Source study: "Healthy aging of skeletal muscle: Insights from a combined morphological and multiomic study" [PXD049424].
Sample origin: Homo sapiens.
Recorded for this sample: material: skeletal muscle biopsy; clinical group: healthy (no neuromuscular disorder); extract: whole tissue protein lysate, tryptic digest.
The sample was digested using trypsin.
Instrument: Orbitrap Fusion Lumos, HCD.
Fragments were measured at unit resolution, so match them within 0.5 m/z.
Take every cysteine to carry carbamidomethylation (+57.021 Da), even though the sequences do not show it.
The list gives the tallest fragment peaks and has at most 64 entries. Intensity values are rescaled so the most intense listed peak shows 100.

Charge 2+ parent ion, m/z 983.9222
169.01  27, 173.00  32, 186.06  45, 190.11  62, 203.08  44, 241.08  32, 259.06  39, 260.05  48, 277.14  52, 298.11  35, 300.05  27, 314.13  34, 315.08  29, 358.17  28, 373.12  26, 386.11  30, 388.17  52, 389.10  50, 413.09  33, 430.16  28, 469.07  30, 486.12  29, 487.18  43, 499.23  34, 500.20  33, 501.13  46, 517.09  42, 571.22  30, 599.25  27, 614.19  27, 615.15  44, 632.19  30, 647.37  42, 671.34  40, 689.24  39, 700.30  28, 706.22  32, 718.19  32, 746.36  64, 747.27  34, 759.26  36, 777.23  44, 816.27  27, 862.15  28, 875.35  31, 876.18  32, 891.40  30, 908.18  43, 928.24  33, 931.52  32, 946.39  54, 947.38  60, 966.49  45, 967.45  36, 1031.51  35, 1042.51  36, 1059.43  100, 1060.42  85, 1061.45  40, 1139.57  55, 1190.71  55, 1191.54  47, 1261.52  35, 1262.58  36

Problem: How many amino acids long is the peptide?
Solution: Residue count: 18.

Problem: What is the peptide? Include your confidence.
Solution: MKEEEVEALMAGQEDSNG, high, 99%

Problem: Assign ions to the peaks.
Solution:
190.11	y2
260.05	b2
277.14	y3
501.13	b4-NH3
647.37	b5
706.22	y7
746.36	b6
747.27	b6 isotope
777.23	y8
875.35	b7
891.40	y9-NH3
908.18	y9
946.39	b8
1059.43	b9
1060.42	b9 isotope
1190.71	b10
1191.54	b10 isotope
1261.52	b11

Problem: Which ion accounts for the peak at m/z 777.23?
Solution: The signal at m/z 777.23 is annotated y8: the last 8 residues (AGQEDSNG), charge 1+.

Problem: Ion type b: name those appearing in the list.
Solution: b2, b5, b6, b7, b8, b9, b10 and b11.

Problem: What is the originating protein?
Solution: Myosin light chain 1/3, skeletal muscle isoform (MYL1, P05976), residues 163 to 180.